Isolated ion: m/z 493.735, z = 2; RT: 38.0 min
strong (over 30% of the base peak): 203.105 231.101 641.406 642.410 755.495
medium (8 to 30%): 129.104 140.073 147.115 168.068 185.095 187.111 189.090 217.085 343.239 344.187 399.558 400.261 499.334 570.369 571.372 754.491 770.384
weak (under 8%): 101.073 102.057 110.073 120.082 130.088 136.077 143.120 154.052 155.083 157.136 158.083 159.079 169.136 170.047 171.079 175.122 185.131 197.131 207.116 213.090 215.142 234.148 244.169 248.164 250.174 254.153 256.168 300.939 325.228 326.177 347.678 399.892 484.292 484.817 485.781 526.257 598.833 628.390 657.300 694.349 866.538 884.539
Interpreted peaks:
102.057 E immonium
129.104 y(1)-H2O
130.088 y(1)-NH3
136.077 Y immonium
147.115 y(1)
189.090 a(2)
217.085 b(2)
248.164 y(2)
526.257 y(4)
657.300 y(5)
770.384 y(6)
Putative IDs:
1. SELMDYTK: 90%
PTMs: none
Formula: C42H67N9O16S
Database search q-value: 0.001
Observed mass: 985.455 Da

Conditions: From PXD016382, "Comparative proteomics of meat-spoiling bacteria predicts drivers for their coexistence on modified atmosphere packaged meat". Experimental condition: material: bacterial cells; medium: meat simulation medium; time: exponential growth phase. The protease here was trypsin. The instrument in this experiment was Q Exactive HF-X; ions were fragmented by HCD.